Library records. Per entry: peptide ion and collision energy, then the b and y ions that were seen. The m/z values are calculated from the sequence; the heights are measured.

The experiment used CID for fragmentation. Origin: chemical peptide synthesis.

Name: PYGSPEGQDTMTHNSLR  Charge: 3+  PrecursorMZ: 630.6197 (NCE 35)
175.12; 1 "y(1)",
245.14; 1 "y(4) 2+",
261.12; 6 "b(2)",
288.20; 1 "y(2)",
313.67; 1 "y(5) 2+",
318.14; 3 "b(3)",
364.20; 2 "y(6) 2+",
375.24; 2 "y(3)",
405.18; 8 "b(4)",
429.72; 1 "y(7) 2+",
480.24; 7 "y(8) 2+",
489.28; 5 "y(4)",
502.23; 1 "b(5)",
537.75; 2 "y(9) 2+",
601.78; 2 "y(10) 2+",
626.34; 2 "y(5)",
688.29; 1 "b(7)",
694.81; 1 "y(12) 2+",
701.29; 1 "b(13) 2+",
727.38; 7 "y(6)",
743.34; 69 "y(13) 2+",
758.31; 2 "b(14) 2+",
786.86; 9 "y(14) 2+",
801.83; 1 "b(15) 2+",
815.37; 100 "y(15) 2+",
816.35; 18 "b(8)",
858.37; 3 "b(16) 2+",
858.43; 3 "y(7)",
896.90; 30 "y(16) 2+",
931.38; 4 "b(9)",
959.47; 3 "y(8)",
1032.43; 1 "b(10)",
1074.50; 2 "y(9)",
1163.47; 1 "b(11)",
1202.56; 1 "y(10)",
1259.58; 1 "y(11)",
1264.52; 1 "b(12)",
1388.62; 1 "y(12)",
1485.68; 1 "y(13)"

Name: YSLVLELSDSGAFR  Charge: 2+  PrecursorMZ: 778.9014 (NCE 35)
251.10; 2 "b(2)",
322.19; 11 "y(2)",
364.19; 7 "b(3)",
370.17; 1 "y(7) 2+",
393.22; 10 "y(3)",
450.25; 27 "y(4)",
463.26; 15 "b(4)",
491.24; 1 "y(9) 2+",
537.28; 27 "y(5)",
576.34; 14 "b(5)",
597.31; 2 "y(11) 2+",
652.30; 62 "y(6)",
653.85; 20 "y(12) 2+",
697.37; 2 "y(13) 2+",
705.38; 28 "b(6)",
739.34; 100 "y(7)",
818.47; 30 "b(7)",
852.42; 65 "y(8)",
905.50; 13 "b(8)",
981.46; 74 "y(9)",
1020.52; 16 "b(9)",
1094.55; 82 "y(10)",
1107.56; 15 "b(10)",
1164.58; 5 "b(11)",
1193.62; 17 "y(11)",
1235.62; 13 "b(12)",
1306.70; 2 "y(12)",
1382.68; 8 "b(13)",
1393.73; 1 "y(13)"

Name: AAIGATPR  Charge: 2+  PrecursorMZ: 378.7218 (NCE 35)
143.08; 6 "b(2)",
175.12; 2 "y(1)",
222.63; 1 "y(4) 2+",
251.14; 1 "y(5) 2+",
256.17; 24 "b(3)",
272.17; 5 "y(2)",
307.68; 100 "y(6) 2+",
313.19; 10 "b(4)",
343.20; 2 "y(7) 2+",
373.22; 21 "y(3)",
384.22; 5 "b(5)",
444.26; 14 "y(4)",
485.27; 3 "b(6)",
501.28; 75 "y(5)",
582.32; 1 "b(7)",
614.36; 21 "y(6)",
685.40; 1 "y(7)"

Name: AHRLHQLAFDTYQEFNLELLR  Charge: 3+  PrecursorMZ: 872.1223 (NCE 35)
288.20; 13 "y(2)",
308.18; 7 "b(5) 2+",
365.20; 10 "b(3)",
372.21; 29 "b(6) 2+",
379.23; 4 "y(6) 2+",
401.29; 21 "y(3)",
428.75; 28 "b(7) 2+",
464.27; 50 "b(8) 2+",
478.29; 5 "b(4)",
517.29; 5 "y(8) 2+",
530.33; 36 "y(4)",
537.80; 26 "b(9) 2+",
581.32; 10 "y(9) 2+",
595.31; 86 "b(10) 2+",
615.35; 30 "b(5)",
643.41; 20 "y(5)",
645.84; 46 "b(11) 2+",
713.37; 39 "y(11) 2+",
727.37; 63 "b(12) 2+",
743.41; 42 "b(6)",
757.46; 72 "y(6)",
770.89; 18 "y(12) 2+",
791.40; 100 "b(13) 2+",
844.42; 40 "y(13) 2+",
855.92; 42 "b(14) 2+",
856.49; 71 "b(7)",
904.53; 70 "y(7)",
927.53; 27 "b(8)",
929.46; 34 "b(15) 2+",
986.48; 39 "b(16) 2+",
1000.51; 11 "y(16) 2+",
1033.57; 87 "y(8)",
1043.02; 20 "b(17) 2+",
1069.04; 12 "y(17) 2+",
1074.60; 6 "b(9)",
1107.54; 70 "b(18) 2+",
1125.58; 17 "y(18) 2+",
1161.63; 84 "y(9)",
1164.08; 34 "b(19) 2+",
1189.62; 23 "b(10)",
1203.63; 9 "y(19) 2+",
1220.62; 49 "b(20) 2+",
1290.67; 5 "b(11)",
1324.69; 32 "y(10)",
1425.74; 33 "y(11)",
1453.73; 11 "b(12)",
1540.76; 11 "y(12)",
1687.83; 7 "y(13)",
1758.87; 5 "y(14)",
1871.95; 1 "y(15)"

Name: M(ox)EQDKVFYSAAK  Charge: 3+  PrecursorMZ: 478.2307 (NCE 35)
145.10; 1 "y(3) 2+",
147.11; 1 "y(1)",
188.61; 1 "y(4) 2+",
218.15; 2 "y(2)",
270.14; 5 "y(5) 2+",
277.09; 4 "b(2)",
289.19; 3 "y(3)",
324.64; 1 "b(5) 2+",
343.68; 14 "y(6) 2+",
374.17; 9 "b(6) 2+",
376.22; 21 "y(4)",
393.21; 8 "y(7) 2+",
405.14; 2 "b(3)",
447.70; 12 "b(7) 2+",
457.26; 100 "y(8) 2+",
520.17; 5 "b(4)",
529.24; 2 "b(8) 2+",
539.28; 46 "y(5)",
578.80; 17 "y(10) 2+",
608.27; 2 "b(10) 2+",
643.32; 10 "y(11) 2+",
643.79; 10 "b(11) 2+",
648.27; 18 "b(5)",
686.35; 37 "y(6)",
747.33; 12 "b(6)",
785.42; 6 "y(7)",
894.40; 4 "b(7)",
913.51; 1 "y(8)",
1028.54; 1 "y(9)",
1057.47; 1 "b(8)"